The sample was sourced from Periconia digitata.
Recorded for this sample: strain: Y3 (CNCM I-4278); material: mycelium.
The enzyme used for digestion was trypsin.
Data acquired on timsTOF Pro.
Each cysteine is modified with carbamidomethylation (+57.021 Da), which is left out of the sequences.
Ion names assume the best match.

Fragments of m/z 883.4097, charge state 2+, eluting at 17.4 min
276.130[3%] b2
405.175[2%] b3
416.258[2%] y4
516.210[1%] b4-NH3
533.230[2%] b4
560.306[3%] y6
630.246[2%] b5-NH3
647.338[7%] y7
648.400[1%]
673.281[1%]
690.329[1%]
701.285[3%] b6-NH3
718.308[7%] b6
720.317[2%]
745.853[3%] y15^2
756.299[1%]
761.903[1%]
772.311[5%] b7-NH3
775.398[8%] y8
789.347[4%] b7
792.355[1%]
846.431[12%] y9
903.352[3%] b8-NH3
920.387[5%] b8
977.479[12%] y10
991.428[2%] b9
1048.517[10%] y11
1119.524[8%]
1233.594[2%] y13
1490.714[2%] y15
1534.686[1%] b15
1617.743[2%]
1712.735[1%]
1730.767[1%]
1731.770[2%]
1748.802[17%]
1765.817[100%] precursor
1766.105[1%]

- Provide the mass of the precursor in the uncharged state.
  Multiplying (m/z − 1.00728) by 2 gives a neutral mass of 1764.805 Da.

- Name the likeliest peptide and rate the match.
    FQEQNAAMAQSGSAIGR: confident, 99%

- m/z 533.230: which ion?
  m/z 533.230 = b4; the first 4 residues (FQEQ), charge 1+.